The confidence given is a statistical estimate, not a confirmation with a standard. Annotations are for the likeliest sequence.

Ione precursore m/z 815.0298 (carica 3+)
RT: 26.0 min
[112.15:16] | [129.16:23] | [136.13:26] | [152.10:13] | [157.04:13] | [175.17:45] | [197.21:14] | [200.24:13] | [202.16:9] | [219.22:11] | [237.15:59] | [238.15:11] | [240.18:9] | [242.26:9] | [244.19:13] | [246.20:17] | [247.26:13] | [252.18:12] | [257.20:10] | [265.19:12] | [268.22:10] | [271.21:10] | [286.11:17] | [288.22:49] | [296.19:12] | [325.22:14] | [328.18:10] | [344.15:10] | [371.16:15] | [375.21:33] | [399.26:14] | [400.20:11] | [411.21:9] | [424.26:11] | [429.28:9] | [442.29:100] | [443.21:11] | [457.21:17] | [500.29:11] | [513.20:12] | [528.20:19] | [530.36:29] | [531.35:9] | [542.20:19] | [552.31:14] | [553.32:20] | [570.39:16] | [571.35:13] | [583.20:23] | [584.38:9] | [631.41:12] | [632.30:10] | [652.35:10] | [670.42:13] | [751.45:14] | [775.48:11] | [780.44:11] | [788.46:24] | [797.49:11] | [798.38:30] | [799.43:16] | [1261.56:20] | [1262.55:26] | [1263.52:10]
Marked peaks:
175.17 y1+
583.20 y4+
1261.56 y10+
775.48 y12++
265.19 b2+
157.04 y1-H2O+
237.15 a2+
631.41 y10++ or b11-H2O++
136.13 immonium Y
584.38 y4+ iso1
Leading candidate: TYNSTQAQQC[Carbamidomethyl]PTETHIC[Carbamidomethyl]FTR
Confidence: very likely, 90%
PTMs: carbamidomethylation on C10 and carbamidomethylation on C17
Formula: C101H155N31O36S2
Monoisotopic mass: 2442.0692 Da
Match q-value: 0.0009
Organism: Escherichia coli
Measured neutral mass: 2442.068 Da
Residues the ladder does not order: T1-Y2, N3-Q8, Q9-C10, P11-I16, C17-T19

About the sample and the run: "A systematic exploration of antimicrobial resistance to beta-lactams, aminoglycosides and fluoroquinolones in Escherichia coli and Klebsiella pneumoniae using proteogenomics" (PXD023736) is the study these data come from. The sample comes from Escherichia coli. Overnight Mueller-Hinton II broth cultures pelleted; lysis in deoxycholate buffer with heat and sonication, reduction, alkylation, acetone precipitation, trypsin digestion; nano-LC C18 90-min gradient, Orbitrap Fusion Lumos DDA, HCD with ion trap MS/MS. Conditions of this sample: material: cell pellet; medium: Mueller-Hinton II broth; time: overnight culture. Enzymatic digestion was performed using trypsin. Fragmentation by HCD; spectra measured on Orbitrap Fusion Lumos. Fragments were measured at unit resolution, so match them within 0.5 m/z.